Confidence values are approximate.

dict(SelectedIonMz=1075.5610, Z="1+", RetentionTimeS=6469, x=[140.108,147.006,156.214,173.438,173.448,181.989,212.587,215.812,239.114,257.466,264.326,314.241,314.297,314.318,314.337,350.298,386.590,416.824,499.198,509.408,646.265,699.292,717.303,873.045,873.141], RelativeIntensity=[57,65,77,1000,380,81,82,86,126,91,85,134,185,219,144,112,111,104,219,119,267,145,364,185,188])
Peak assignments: [(239.114, "b2"), (499.198, "b4"), (646.265, "b5"), (699.292, "b6-H2O"), (717.303, "b6")]
Best candidate: HTMEFALVK
How sure: 98%
Theoretical neutral mass: 1074.5532 Da
Precursor mass error: +0.5 ppm
Share of listed intensity explained: 24%
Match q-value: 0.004
From protein: Necdin (NDN, Q99608)

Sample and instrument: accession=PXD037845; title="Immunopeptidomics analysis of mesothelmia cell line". Species: Homo sapiens. The analysis was done without digesting the sample with a protease. MS/MS acquired on Orbitrap Fusion.